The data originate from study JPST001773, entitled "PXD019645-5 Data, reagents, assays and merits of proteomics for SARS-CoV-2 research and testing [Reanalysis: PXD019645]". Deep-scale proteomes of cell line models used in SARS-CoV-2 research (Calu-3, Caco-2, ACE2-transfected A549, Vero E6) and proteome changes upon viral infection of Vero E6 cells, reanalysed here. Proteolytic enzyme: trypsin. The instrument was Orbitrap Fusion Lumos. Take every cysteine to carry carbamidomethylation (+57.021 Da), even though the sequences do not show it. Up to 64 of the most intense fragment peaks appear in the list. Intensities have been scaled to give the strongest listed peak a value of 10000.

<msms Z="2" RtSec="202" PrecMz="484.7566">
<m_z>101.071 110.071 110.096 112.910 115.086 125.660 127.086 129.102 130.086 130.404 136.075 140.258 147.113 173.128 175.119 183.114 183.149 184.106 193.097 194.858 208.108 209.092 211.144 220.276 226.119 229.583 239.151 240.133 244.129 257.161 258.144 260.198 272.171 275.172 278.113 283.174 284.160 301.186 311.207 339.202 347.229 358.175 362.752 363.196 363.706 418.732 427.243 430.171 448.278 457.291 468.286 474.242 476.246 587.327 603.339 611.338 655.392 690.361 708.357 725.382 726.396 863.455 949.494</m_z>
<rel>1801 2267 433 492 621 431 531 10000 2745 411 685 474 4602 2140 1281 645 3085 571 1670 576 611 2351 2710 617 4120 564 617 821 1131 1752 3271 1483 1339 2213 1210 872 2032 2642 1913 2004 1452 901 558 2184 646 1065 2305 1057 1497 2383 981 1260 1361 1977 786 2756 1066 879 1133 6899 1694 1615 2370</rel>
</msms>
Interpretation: DKNYTSIK
Estimated confidence: 0.99
Alternatives: nothing close
Mods: none
Calculated monoisotopic mass: 967.4975 Da
Precursor mass error: +1.2 ppm
Bond coverage: 7 of 7
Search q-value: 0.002
Measured neutral mass: 967.499 Da
Order not fixed by the main ion series: none
Peaks accounted for: y1 147.113 | y2 260.198 | y3 347.229 | y4 448.278 | y5 611.338 | y6 725.382 | y6^2 363.196 | y7^2 427.243 | b2 244.129 | b3 358.175 | y1-H2O 129.102 | y1-NH3 130.086 | y6-NH3 708.357 | y7-NH3^2 418.732 | b2-H2O 226.119 | precursor-NH3^2 476.246 | imm(Y) 136.075